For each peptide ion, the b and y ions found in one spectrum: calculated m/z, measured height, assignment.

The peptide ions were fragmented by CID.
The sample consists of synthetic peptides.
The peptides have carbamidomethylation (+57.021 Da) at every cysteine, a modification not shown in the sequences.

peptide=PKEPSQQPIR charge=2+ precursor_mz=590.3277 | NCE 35
pic 175.119 intensité 1 [y1]
pic 226.155 intensité 21 [b2]
pic 355.198 intensité 40 [b3]
pic 385.256 intensité 9 [y3]
pic 513.314 intensité 4 [y4]
pic 541.801 intensité 14 [y9(2+)]
pic 641.373 intensité 2 [y5]
pic 667.341 intensité 2 [b6]
pic 728.405 intensité 2 [y6]
pic 795.400 intensité 4 [b7]
pic 825.458 intensité 100 [y7]
pic 954.500 intensité 45 [y8]
pic 1005.536 intensité 3 [b9]

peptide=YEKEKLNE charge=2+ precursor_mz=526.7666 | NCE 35
pic 262.103 intensité 12 [y2]
pic 275.629 intensité 3 [b4(2+)]
pic 293.113 intensité 39 [b2]
pic 375.187 intensité 6 [y3]
pic 380.714 intensité 49 [y6(2+)]
pic 396.219 intensité 3 [b6(2+)]
pic 421.208 intensité 4 [b3]
pic 445.235 intensité 49 [y7(2+)]
pic 453.240 intensité 23 [b7(2+)]
pic 503.282 intensité 17 [y4]
pic 550.251 intensité 15 [b4]
pic 632.325 intensité 45 [y5]
pic 678.346 intensité 8 [b5]
pic 760.420 intensité 100 [y6]
pic 791.430 intensité 18 [b6]
pic 889.463 intensité 10 [y7]
pic 905.473 intensité 12 [b7]

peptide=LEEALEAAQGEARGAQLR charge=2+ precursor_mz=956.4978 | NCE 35
pic 288.203 intensité 2 [y2]
pic 372.177 intensité 3 [b3]
pic 416.262 intensité 3 [y3]
pic 443.214 intensité 6 [b4]
pic 487.299 intensité 3 [y4]
pic 543.294 intensité 2 [y10(2+)]
pic 544.320 intensité 20 [y5]
pic 556.298 intensité 2 [b5]
pic 578.813 intensité 5 [y11(2+)]
pic 614.331 intensité 53 [y12(2+)]
pic 678.853 intensité 3 [y13(2+)]
pic 684.841 intensité 3 [b13(2+)]
pic 685.340 intensité 3 [b6]
pic 700.421 intensité 2 [y6]
pic 713.352 intensité 2 [b14(2+)]
pic 735.395 intensité 4 [y14(2+)]
pic 756.377 intensité 5 [b7]
pic 771.458 intensité 100 [y7]
pic 812.900 intensité 1 [b16(2+)]
pic 827.415 intensité 7 [b8]
pic 835.434 intensité 74 [y16(2+)]
pic 869.442 intensité 1 [b17(2+)]
pic 899.956 intensité 3 [y17(2+)]
pic 900.501 intensité 3 [y8]
pic 1012.495 intensité 2 [b10]
pic 1085.581 intensité 2 [y10]
pic 1141.537 intensité 5 [b11]
pic 1156.618 intensité 3 [y11]
pic 1227.655 intensité 3 [y12]
pic 1356.698 intensité 2 [y13]
pic 1368.675 intensité 12 [b13]
pic 1425.697 intensité 3 [b14]
pic 1496.734 intensité 4 [b15]
pic 1624.792 intensité 5 [b16]
pic 1737.877 intensité 13 [b17]

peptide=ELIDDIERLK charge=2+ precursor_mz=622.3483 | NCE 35
pic 243.134 intensité 20 [b2]
pic 387.229 intensité 27 [y6(2+)]
pic 416.298 intensité 40 [y3]
pic 444.743 intensité 13 [y7(2+)]
pic 471.245 intensité 13 [b4]
pic 492.753 intensité 7 [b8(2+)]
pic 501.285 intensité 93 [y8(2+)]
pic 545.341 intensité 40 [y4]
pic 557.827 intensité 40 [y9(2+)]
pic 586.272 intensité 20 [b5]
pic 658.425 intensité 67 [y5]
pic 773.452 intensité 80 [y6]
pic 888.479 intensité 100 [y7]
pic 984.500 intensité 20 [b8]
pic 1001.563 intensité 40 [y8]
pic 1097.584 intensité 27 [b9]